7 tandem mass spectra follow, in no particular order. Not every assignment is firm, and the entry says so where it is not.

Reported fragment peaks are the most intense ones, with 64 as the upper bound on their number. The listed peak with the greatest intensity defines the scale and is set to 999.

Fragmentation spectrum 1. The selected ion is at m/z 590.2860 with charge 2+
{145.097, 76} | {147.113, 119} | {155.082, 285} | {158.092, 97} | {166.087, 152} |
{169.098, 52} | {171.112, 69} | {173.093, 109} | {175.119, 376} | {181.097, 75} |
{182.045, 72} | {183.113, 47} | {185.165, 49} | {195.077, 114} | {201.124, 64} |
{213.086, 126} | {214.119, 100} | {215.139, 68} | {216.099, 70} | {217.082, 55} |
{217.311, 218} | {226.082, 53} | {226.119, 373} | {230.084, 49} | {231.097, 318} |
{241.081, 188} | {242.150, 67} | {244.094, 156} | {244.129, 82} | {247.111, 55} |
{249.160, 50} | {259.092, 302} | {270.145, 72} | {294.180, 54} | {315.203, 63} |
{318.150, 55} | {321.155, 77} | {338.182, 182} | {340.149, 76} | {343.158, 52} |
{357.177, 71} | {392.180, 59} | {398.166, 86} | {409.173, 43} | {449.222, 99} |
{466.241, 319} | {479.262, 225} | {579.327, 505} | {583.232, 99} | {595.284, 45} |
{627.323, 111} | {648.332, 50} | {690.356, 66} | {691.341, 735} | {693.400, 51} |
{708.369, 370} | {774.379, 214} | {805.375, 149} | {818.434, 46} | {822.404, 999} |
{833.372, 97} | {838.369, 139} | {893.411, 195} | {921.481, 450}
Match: EEVNELQYR (prob. 99%)
What each peak is: 158.09 -> y1-NH3 | 175.12 -> y1 | 214.12 -> int(VN) | 216.10 -> int(NE-CO) | 226.08 -> int(NE-H2O) | 231.10 -> a2 | 241.08 -> b2-H2O | 242.15 -> int(LQ) | 244.09 -> int(NE) | 259.09 -> b2 | 321.16 -> y2-NH3 | 338.18 -> y2 | 340.15 -> b3-H2O | 357.18 -> int(NEL) | 466.24 -> y3 | 579.33 -> y4 | 583.23 -> b5-H2O | 690.36 -> y5-H2O | 691.34 -> y5-NH3 | 708.37 -> y5 | 822.40 -> y6 | 921.48 -> y7

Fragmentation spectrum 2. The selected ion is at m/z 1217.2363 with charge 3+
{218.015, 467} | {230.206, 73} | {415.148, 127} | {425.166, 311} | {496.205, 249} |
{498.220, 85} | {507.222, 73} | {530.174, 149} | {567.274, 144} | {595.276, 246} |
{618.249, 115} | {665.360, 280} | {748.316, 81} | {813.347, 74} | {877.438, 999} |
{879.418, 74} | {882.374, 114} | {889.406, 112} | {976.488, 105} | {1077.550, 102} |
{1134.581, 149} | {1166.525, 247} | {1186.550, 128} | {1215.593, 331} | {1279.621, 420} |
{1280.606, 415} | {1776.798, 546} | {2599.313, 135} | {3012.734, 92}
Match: GTNVM[Oxidation]VTHYFLPPDDAVPSDDDLGTVPDYNQLK (prob. 60%)
What each peak is: 425.17 -> int(PPDD) | 496.21 -> int(PPDDA) | 498.22 -> int(PDDAV) | 530.17 -> int(PSDDD) | 618.25 -> int(PDYNQ) | 665.36 -> y5 | 877.44 -> y7 | 1077.55 -> y9 | 1134.58 -> y10 | 1166.53 -> b10 | 1279.62 -> b11 | 1776.80 -> y16

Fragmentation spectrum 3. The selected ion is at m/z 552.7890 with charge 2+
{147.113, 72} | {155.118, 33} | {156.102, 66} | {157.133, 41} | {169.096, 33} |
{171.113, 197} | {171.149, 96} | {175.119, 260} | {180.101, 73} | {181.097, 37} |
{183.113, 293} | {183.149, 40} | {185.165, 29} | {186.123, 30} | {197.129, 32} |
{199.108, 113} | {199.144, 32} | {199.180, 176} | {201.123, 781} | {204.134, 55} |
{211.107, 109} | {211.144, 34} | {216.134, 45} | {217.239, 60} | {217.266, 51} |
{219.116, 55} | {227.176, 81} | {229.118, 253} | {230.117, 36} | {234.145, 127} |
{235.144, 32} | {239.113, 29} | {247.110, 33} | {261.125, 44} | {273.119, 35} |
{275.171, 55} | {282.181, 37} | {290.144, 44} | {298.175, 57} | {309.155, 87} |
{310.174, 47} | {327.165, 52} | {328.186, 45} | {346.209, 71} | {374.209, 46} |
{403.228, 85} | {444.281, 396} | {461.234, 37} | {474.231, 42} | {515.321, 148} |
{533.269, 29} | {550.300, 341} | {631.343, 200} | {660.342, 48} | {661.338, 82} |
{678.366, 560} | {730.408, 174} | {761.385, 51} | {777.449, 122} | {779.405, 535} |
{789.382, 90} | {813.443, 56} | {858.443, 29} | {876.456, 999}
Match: EVPTQFLDR (prob. 99%)
What each peak is: 171.11 -> int(PT-CO) | 175.12 -> y1 | 181.10 -> int(PT-H2O) | 197.13 -> int(VP) | 199.11 -> int(PT) | 201.12 -> a2 | 211.11 -> b2-H2O | 229.12 -> b2 | 273.12 -> y2-NH3 | 290.14 -> y2 | 298.18 -> a3 | 309.16 -> int(PTQ-H2O) | 327.17 -> int(PTQ) | 403.23 -> y3 | 474.23 -> int(PTQF) | 533.27 -> y4-NH3 | 550.30 -> y4 | 660.34 -> y5-H2O | 661.34 -> y5-NH3 | 678.37 -> y5 | 761.39 -> y6-H2O | 779.41 -> y6 | 858.44 -> y7-H2O | 876.46 -> y7

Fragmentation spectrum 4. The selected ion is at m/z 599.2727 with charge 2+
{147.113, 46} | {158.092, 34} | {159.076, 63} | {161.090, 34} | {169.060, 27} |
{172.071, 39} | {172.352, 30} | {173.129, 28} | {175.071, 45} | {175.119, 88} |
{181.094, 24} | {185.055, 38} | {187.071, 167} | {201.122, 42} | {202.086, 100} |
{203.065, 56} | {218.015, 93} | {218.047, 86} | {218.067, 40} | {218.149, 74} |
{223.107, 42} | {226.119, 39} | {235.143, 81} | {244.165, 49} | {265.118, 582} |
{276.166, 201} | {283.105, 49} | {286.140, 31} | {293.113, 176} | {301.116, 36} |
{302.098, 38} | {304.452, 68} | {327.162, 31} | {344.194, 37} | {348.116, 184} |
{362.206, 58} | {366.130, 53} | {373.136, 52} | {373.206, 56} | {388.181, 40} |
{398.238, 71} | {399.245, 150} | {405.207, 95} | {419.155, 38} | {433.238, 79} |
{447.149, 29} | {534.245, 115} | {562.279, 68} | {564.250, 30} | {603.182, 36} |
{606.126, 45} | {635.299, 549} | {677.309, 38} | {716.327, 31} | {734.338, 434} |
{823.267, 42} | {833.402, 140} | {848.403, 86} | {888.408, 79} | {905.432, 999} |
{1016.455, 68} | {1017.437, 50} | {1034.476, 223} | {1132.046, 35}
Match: YEGNVTEETR (prob. 99%)
What each peak is: 158.09 -> y1-NH3 | 159.08 -> int(EG-CO) | 169.06 -> int(EG-H2O) | 172.07 -> int(GN) | 173.13 -> int(VT-CO) | 175.12 -> y1 | 187.07 -> int(EG) | 201.12 -> int(VT) | 265.12 -> a2 | 276.17 -> y2 | 283.11 -> int(EGN-H2O) | 293.11 -> b2 | 301.12 -> int(EGN) | 388.18 -> y3-NH3 | 405.21 -> y3 | 447.15 -> b4-NH3 | 534.25 -> y4 | 635.30 -> y5 | 848.40 -> y7 | 888.41 -> y8-NH3 | 905.43 -> y8 | 1016.46 -> y9-H2O | 1017.44 -> y9-NH3 | 1034.48 -> y9

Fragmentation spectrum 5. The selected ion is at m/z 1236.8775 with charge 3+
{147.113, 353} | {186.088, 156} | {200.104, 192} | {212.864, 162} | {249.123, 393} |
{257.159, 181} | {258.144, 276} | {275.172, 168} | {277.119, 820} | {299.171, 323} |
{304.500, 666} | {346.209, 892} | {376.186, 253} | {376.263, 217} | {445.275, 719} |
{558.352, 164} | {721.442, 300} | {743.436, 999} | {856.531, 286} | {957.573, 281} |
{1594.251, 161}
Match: FEVYDTHGPSGFSCQEDDFLGGMECTLGQIVAQK (prob. 90%)
What each peak is: 147.11 -> y1 | 186.09 -> int(GQ) | 200.10 -> int(AQ) | 249.12 -> a2 | 257.16 -> y2-H2O | 258.14 -> y2-NH3 | 275.17 -> y2 | 277.12 -> b2 | 299.17 -> int(LGQ) | 346.21 -> y3 | 376.19 -> b3 | 445.28 -> y4 | 558.35 -> y5 | 743.44 -> y7 | 856.53 -> y8 | 957.57 -> y9

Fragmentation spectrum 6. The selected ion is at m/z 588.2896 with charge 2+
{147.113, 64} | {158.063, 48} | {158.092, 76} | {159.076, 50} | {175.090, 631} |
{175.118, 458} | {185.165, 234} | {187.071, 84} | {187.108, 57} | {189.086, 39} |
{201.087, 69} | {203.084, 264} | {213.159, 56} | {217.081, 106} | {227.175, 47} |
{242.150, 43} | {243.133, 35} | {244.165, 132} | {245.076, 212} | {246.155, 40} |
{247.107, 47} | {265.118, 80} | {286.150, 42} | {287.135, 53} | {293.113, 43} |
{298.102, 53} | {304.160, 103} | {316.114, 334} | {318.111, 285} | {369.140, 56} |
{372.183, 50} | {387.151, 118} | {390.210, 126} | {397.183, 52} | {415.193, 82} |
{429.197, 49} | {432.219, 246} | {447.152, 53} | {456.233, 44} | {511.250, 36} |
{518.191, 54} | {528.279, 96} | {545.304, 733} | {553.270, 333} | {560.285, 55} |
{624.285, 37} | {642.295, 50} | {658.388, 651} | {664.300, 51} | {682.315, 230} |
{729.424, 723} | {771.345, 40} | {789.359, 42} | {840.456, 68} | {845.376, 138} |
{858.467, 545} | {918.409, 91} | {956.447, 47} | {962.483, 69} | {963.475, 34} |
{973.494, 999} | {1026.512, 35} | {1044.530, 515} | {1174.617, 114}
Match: MADEAILQER (prob. 99%)
What each peak is: 158.09 -> y1-NH3 | 159.08 -> int(AD-CO) | 175.09 -> a2 | 175.12 -> y1 | 187.07 -> int(AD) | 201.09 -> int(EA) | 203.08 -> b2 | 217.08 -> int(DE-CO) | 227.18 -> int(IL) | 242.15 -> int(LQ) | 245.08 -> int(DE) | 286.15 -> y2-H2O | 287.14 -> y2-NH3 | 298.10 -> int(ADE-H2O) | 304.16 -> y2 | 316.11 -> int(ADE) | 318.11 -> b3 | 387.15 -> int(ADEA) | 415.19 -> y3-NH3 | 429.20 -> int(DEAI) | 432.22 -> y3 | 447.15 -> b4 | 518.19 -> b5 | 528.28 -> y4-NH3 | 545.30 -> y4 | 658.39 -> y5 | 729.42 -> y6 | 840.46 -> y7-H2O | 858.47 -> y7 | 973.49 -> y8 | 1026.51 -> y9-H2O | 1044.53 -> y9

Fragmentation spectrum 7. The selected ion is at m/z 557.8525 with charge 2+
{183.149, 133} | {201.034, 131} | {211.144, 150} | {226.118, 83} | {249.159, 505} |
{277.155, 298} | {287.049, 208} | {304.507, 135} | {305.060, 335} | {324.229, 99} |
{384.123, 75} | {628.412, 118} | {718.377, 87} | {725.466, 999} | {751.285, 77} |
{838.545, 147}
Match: YLLPLILGGR (prob. 90%)
What each peak is: 183.15 -> int(LP-CO) | 211.14 -> int(LP) | 249.16 -> a2 | 277.16 -> b2 | 324.23 -> int(LLP) | 628.41 -> y6 | 725.47 -> y7 | 838.55 -> y8

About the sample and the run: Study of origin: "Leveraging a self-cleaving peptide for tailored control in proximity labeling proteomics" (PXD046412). The sample comes from Homo sapiens. The study tests a T2A self-cleaving peptide and a non-cleavable mutant as matched controls for TurboID proximity labeling, so that the protein of interest is present in both experimental and control setups. It is applied to find interactors of the glucocorticoid receptor and the SARS-CoV-2 nucleocapsid and NSP7 proteins in doxycycline-inducible human cells. The proteins were cleaved with trypsin. Instrument used: Q Exactive HF. Charge deconvolution was applied to those fragments whose charge was readable.